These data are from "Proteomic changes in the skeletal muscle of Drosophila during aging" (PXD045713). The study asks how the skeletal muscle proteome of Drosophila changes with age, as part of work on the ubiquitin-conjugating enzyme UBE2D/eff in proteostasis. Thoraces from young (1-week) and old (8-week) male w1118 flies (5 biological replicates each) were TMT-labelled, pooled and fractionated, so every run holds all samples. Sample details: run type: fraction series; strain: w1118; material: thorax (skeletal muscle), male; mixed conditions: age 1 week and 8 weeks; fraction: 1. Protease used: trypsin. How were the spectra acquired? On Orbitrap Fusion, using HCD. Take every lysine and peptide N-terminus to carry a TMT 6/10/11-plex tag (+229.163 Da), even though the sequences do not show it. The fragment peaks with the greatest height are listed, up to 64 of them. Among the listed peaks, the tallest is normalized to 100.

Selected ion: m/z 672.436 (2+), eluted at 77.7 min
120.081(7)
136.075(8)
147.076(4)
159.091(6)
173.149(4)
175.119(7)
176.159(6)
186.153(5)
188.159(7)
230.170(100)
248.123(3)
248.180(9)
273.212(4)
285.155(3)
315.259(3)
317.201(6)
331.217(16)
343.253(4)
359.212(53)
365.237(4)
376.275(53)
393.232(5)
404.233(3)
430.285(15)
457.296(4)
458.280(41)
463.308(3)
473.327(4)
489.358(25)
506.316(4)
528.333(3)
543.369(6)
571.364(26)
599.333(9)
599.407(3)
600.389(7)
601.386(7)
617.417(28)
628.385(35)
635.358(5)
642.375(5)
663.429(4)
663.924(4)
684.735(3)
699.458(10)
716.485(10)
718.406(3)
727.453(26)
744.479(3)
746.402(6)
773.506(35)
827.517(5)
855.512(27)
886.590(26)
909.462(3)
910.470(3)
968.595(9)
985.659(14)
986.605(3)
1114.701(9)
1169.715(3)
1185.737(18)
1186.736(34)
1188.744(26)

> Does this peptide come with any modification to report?
No reportable modification.

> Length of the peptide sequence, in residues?
Peptide length = 8 residues.

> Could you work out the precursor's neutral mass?
A neutral mass of 1342.857 Da follows from (m/z − 1.00728) × 2.

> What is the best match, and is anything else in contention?
1. EVLGVQLK (confidence 0.99)

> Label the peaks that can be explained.
230.170 intact tag | 359.212 b_1 | 376.275 y_1 | 458.280 b_2 | 628.385 b_4 | 773.506 y_5 | 617.417 y_3 | 855.512 b_6 | 571.364 b_3 | 727.453 b_5 | 886.590 y_6 | 489.358 y_2 | 331.217 a_1 | 430.285 a_2 | 985.659 y_7 | 699.458 y_4-NH3 | 716.485 y_4 | 968.595 b_7 | 600.389 y_3-NH3 | 543.369 a_3 | 827.517 a_6 | 663.924 p-NH3 2+ | 663.429 p-H2O 2+ | 285.155 int(GVQ) | 599.407 y_3-H2O

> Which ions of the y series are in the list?
y1, y2, y3, y4, y5, y6 and y7.

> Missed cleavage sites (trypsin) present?
The peptide contains none.

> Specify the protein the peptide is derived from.
SD01170p (Fbl6, Q961T2), residues 707 to 714.

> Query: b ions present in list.
b1, b2, b3, b4, b5, b6 and b7.